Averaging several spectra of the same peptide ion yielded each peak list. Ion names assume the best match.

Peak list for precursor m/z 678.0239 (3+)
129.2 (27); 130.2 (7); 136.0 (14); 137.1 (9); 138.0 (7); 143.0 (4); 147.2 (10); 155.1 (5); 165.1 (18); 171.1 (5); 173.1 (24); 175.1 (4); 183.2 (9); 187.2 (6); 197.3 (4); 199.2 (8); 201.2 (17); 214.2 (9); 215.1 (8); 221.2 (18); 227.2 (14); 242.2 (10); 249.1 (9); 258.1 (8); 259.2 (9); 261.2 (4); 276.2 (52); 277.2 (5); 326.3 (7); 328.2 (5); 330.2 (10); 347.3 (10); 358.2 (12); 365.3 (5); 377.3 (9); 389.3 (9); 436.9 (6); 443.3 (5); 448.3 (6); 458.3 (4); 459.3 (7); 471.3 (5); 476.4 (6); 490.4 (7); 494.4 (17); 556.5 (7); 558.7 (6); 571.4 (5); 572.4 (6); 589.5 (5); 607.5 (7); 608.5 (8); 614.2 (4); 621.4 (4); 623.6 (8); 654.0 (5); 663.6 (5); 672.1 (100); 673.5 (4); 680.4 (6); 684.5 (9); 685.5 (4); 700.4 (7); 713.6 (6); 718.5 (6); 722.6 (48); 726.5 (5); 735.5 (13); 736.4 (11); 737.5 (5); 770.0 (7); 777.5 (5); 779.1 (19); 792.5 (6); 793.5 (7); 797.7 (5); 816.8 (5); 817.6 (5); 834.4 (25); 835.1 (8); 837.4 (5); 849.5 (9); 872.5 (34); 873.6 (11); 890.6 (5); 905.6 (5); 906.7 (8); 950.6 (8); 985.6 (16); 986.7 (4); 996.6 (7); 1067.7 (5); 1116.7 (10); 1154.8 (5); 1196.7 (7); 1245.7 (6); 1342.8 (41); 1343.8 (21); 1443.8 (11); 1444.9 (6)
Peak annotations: 147.2 y1+, 276.2 y2+, 347.3 y3+, 494.4 y4+, 607.5 y5+, 735.5 y6+, 872.5 y7+, 436.9 y7++, 985.6 y8+, 1116.7 y9+, 1245.7 y10+, 623.6 y10++, 1342.8 y11+, 1443.8 y12+, 722.6 y12++, 779.1 y13++, 201.2 b2+, 129.2 y1-H2O+, 258.1 y2-H2O+, 259.2 y2-NH3+, 718.5 y6-NH3+, 183.2 b2-H2O+, 458.3 b4-H2O+, 571.4 b5-H2O+, 673.5 b6-NH3+, 173.1 a2+, 330.2 b3-H2O+ or y3-NH3+, 873.6 y7+ iso1, 986.7 y8+ iso1, 1343.8 y11+ iso1, 1444.9 y12+ iso1
Suggested sequence: VTFQITPEMIHQIFAEK
Certainty: 99%
PTMs: none; Elemental formula: C94H146N22O26S; Calculated monoisotopic mass: 2031.0499 Da; Bond coverage: 14 of 16

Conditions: Source species: Zea mays. Note that fragmentation was by HCD. MS2 resolution: low (0.5 m/z tolerance).